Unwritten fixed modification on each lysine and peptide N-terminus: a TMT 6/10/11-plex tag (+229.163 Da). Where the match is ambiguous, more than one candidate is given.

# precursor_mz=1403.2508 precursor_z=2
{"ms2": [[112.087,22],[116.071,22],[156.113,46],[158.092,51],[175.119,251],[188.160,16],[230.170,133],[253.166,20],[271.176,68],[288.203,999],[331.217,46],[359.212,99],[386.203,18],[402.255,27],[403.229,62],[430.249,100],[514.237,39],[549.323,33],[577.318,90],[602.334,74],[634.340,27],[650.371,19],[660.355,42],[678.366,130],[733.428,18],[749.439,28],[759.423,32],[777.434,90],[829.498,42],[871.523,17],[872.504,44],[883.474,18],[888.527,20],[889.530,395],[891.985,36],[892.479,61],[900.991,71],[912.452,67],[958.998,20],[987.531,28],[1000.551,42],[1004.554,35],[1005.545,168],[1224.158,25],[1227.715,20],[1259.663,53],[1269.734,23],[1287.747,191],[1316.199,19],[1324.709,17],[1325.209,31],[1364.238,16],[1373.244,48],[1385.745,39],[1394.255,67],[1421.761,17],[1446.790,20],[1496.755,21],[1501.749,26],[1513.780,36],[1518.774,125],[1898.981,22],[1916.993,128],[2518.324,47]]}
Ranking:
1. EAFTVIDQNRDGIIDKEDLR (confidence 0.99)
Molecular formula: C116[13C]8H203N31[15N]2O40 | Error: -7.3 ppm | Matched intensity: 88% | Bonds covered: 12 of 19 | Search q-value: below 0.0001 | Protein: Myosin light chain 11 (MYL11, A0A9L0RRT1) | Residues: 62-81 | Neutral mass: 2804.487 Da
Peak labels:
immonium R-NH3	112.087
y1-NH3	158.092
y1	175.119
whole tag	230.170
y2-NH3	271.176
y2	288.203
a1	331.217
b1	359.212
y3-NH3	386.203
a2	402.255
y3	403.229
b2	430.249
internal-DQNR	514.237
a3	549.323
b3	577.318
internal-DKE	602.334
a4	650.371
b4-H2O	660.355
b4	678.366
a5	749.439
b5-H2O	759.423
b5	777.434
y5-H2O	871.523
b6-H2O	872.504
y5	889.530
y13-H2O^2	891.985
b14-H2O^2	892.479
y13^2	900.991
b15^2	958.998
b7-H2O	987.531
y6	1004.554
b7	1005.545
y19^2	1224.158
b18^2	1259.663
y9-H2O	1269.734
y9	1287.747
b19^2	1316.199
b10-H2O	1385.745
parent-H2O^2	1394.255
b11-NH3	1501.749
b11	1518.774
b15-H2O	1898.981
b15	1916.993
b18	2518.324

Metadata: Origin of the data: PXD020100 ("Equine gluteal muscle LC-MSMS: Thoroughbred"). Taxon: Equus caballus. The study asks which muscle proteins and pathways underlie susceptibility to recurrent exertional rhabdomyolysis in Thoroughbred racehorses. Gluteus medius biopsies from race-trained mares taken after exercise were compared between healthy controls and RER-susceptible horses (between episodes) by TMT-labelled quantitative proteomics; dantrolene-treated susceptible horses were studied by RNA-seq. The single deposited run is a merged TMT11 multiplex containing all samples. For digestion, trypsin was used. Instrument of acquisition: Q Exactive HF.